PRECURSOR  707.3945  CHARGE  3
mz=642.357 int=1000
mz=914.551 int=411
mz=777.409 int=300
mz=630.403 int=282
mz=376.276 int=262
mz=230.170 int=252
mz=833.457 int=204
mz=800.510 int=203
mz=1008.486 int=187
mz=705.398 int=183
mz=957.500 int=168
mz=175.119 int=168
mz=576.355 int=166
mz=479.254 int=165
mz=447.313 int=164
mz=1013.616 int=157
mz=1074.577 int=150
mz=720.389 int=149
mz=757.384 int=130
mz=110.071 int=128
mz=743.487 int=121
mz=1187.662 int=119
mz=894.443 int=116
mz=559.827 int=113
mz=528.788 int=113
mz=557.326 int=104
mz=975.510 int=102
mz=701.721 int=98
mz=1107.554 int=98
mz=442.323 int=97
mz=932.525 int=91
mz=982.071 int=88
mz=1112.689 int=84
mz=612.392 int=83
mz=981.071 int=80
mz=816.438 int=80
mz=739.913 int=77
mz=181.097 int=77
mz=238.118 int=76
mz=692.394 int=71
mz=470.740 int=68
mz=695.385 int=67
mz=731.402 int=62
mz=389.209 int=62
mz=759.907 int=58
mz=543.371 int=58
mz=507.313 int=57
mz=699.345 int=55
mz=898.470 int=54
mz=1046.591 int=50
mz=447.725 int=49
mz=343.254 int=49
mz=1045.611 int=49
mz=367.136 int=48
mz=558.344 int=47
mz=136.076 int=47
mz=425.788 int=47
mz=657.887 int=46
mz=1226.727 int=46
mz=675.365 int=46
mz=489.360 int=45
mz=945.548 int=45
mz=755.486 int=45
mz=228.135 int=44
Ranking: {"[+229.1629]-LVTSIGNVVNHDPVVGDR": "99%"}
Formula: C89[13C]4H155N26[15N]O29
Intensity explained: 50%
Bonds covered: 13 of 17
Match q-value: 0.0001
Taxon: Felis catus
Order not shown by the fragments: P13-D17
Matched peaks: 110.071 -> immonium H; 175.119 -> y1; 230.170 -> intact tag; 343.254 -> b1; 367.136 -> NHD internal; 442.323 -> b2; 447.725 -> y8^2; 543.371 -> b3; 612.392 -> b4-H2O; 630.403 -> b4; 642.357 -> y6; 701.721 -> prec-NH3^3; 731.402 -> b12-NH3^2; 739.913 -> b12^2; 743.487 -> b5; 757.384 -> y7; 800.510 -> b6; 894.443 -> y8; 914.551 -> b7; 1008.486 -> y9; 1013.616 -> b8; 1107.554 -> y10; 1112.689 -> b9; 1226.727 -> b10

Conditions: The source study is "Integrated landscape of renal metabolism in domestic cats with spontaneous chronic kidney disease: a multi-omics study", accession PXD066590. This sample is of Felis catus origin. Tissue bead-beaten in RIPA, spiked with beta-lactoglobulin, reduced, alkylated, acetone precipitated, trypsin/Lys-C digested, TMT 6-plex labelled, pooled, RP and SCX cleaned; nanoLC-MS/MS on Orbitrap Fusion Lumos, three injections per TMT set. Experimental condition: material: kidney medulla. Digestion protease: trypsin. Recorded on Orbitrap Fusion Lumos.